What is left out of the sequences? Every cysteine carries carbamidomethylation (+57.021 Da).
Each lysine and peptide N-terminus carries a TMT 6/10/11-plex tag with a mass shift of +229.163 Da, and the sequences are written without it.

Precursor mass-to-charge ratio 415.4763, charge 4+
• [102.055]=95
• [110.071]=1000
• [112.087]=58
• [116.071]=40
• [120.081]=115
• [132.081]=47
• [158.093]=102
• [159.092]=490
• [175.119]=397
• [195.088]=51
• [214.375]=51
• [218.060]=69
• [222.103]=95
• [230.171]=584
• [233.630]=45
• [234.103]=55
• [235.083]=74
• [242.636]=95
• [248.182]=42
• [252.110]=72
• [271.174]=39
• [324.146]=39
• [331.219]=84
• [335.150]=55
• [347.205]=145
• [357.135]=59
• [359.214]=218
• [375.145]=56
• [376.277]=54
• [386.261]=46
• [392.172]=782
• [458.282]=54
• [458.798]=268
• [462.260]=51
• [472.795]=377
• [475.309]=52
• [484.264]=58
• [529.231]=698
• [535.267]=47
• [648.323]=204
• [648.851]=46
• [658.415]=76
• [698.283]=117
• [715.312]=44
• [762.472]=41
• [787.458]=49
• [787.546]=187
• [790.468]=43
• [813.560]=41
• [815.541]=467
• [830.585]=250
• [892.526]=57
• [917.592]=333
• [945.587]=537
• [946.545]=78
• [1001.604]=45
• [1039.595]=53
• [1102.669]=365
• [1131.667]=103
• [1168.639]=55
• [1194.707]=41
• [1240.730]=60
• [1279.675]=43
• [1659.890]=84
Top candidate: EVKEWHGCR
Posterior probability: 0.99
Precursor mass error: -0.2 ppm
Intensity explained: 59%
Source protein: ATP-dependent RNA helicase DDX1 (DDX1, Q92499)
Protein positions: 115-123
Species: Homo sapiens
Neutral mass: 1657.876 Da
Peak identities: immonium E 102.055; immonium H 110.071; immonium R-17 112.087; y1-17 158.093; immonium W 159.092; y1 175.119; internal HG 195.088; internal GC 218.060; intact tag 230.171; internal WH 324.146; a1 331.219; y2 335.150; b1 359.214; y3-17 375.145; y3 392.172; b2 458.282; b4(2+) 472.795; y4 529.231; y5-17 698.283; y5 715.312; a3 787.546; b3 815.541

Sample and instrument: Sample organism: Homo sapiens. The sample: strain: iPSC line with NKX2-1 GFP and SFTPC tdTomato reporters; material: iPSC-derived alveolar epithelial type 2 cells; genotype: doxycycline-inducible KRAS G12D in AAVS1; extract: whole proteome; tmt mix: doxycycline vs vehicle. Proteolysis: trypsin. Mass spectrometer used: Q Exactive HF-X. Charge deconvolution was applied to those fragments whose charge was readable.